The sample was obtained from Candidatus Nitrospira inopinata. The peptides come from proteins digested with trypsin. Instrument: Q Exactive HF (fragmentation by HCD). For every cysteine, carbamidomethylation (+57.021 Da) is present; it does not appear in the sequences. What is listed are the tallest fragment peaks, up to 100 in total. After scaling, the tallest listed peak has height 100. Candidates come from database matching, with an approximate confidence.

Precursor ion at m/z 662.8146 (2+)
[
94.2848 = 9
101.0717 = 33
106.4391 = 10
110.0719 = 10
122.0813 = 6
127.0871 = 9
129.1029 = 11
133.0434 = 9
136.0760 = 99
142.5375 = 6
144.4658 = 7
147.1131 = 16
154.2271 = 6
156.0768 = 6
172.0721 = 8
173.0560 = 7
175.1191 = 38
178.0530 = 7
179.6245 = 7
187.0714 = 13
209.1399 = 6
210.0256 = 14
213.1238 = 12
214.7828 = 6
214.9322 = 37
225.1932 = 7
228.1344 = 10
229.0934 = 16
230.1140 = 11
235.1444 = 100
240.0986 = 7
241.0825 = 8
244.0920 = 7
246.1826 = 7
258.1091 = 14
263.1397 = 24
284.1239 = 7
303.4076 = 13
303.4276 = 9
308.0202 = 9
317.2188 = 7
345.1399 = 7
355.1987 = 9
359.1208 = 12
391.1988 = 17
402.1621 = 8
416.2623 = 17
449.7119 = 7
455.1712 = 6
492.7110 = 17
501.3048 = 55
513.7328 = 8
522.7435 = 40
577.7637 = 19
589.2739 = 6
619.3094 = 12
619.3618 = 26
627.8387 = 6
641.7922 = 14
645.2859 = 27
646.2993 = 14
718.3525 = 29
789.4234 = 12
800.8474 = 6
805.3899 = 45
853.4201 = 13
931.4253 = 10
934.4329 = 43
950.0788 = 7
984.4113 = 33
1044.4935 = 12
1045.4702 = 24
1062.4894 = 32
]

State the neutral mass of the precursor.
1323.615 Da, the result of (m/z minus 1.00728) times 2.

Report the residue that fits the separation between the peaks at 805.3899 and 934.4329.
The residue mass of glutamate (E) is 129.0426, which matches the gap of 129.0430.

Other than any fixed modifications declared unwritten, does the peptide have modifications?
Nope.

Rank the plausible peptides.
YVQESGCPSAVK, very high, 99%

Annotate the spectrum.
m/z 235.1444: a2
m/z 136.0760: imm(Y)
m/z 501.3048: y5
m/z 805.3899: y8
m/z 934.4329: y9
m/z 522.7435: y10-H2O++
m/z 101.0717: imm(Q)
m/z 1062.4894: y10
m/z 718.3525: y7
m/z 1045.4702: y10-NH3
m/z 263.1397: b2
m/z 391.1988: b3
m/z 147.1131: y1
m/z 258.1091: internal QE
m/z 129.1029: y1-H2O
m/z 230.1140: internal QE-CO
m/z 228.1344: internal VQ
m/z 355.1987: internal PSAV
m/z 133.0434: imm(C(cam))
m/z 402.1621: internal QESG
m/z 246.1826: y2
m/z 240.0986: internal QE-H2O
m/z 345.1399: internal QES
m/z 317.2188: y3